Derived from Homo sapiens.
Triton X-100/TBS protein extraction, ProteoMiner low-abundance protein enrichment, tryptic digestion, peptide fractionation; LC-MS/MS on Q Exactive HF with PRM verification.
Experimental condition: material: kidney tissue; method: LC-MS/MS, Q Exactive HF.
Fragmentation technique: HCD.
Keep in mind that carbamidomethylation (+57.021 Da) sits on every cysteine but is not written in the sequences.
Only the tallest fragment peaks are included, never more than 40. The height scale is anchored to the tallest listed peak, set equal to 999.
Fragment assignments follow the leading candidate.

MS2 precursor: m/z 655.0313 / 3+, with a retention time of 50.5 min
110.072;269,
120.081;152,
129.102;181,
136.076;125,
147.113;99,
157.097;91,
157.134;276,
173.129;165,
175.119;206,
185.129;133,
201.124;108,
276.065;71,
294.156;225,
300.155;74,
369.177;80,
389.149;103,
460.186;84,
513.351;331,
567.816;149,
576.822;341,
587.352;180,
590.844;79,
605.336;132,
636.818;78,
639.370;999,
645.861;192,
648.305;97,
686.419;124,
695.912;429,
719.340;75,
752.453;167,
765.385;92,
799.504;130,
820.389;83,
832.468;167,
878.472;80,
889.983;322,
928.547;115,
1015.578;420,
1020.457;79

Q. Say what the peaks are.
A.
ion	m/z
y1 +R	175.119
y4 +KPL	513.351
y10²⁺	590.844
y11²⁺ +P	639.370
y12²⁺ +L	695.912
y13²⁺ +I	752.453
y14²⁺ +C	832.468
y15²⁺ +D	889.983
b2 +AL	185.129
b3 +D	300.155
b4 +C	460.186
a2	157.134
internal-DC	276.065
internal-LDC	389.149

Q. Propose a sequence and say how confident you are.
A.
1. ALDCILPPTRPTDKPLR - 99%